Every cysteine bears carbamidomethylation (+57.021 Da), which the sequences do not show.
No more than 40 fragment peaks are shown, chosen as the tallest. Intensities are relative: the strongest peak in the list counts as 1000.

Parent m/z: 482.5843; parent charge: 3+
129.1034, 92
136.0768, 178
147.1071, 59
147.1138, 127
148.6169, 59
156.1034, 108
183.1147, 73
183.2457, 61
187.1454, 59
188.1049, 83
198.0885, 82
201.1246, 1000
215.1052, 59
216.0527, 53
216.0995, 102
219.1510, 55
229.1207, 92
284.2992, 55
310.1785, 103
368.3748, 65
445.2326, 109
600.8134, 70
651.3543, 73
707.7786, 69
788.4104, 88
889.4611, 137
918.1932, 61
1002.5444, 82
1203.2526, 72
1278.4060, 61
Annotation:
| m/z | ion |
|---|---|
| 147.1138 | y1 +K |
| 310.1785 | y2 +Y |
| 651.3543 | y5 +NIN |
| 788.4104 | y6 +H |
| 889.4611 | y7 +T |
| 445.2326 | y7(2+) |
| 1002.5444 | y8 +L |
| 229.1207 | b2 +DI |
| 129.1034 | y1-18 |
| 600.8134 | y10-17(2+) |
| 201.1246 | a2 |
| 188.1049 | int NT-28 |
| 198.0885 | int NT-18 |
| 216.0995 | int NT |
| 136.0768 | imm(Y) |
Peptide: DINTLTHNINYK
Conf.: 99%
Runners-up: none in contention
Share of listed intensity explained: 71% | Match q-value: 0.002 | Order not fixed by the main ion series: D1-I2, N3-T4, N8-N10

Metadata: Protease: trypsin. Fragmentation was carried out by HCD, with Orbitrap Exploris 480 as the instrument.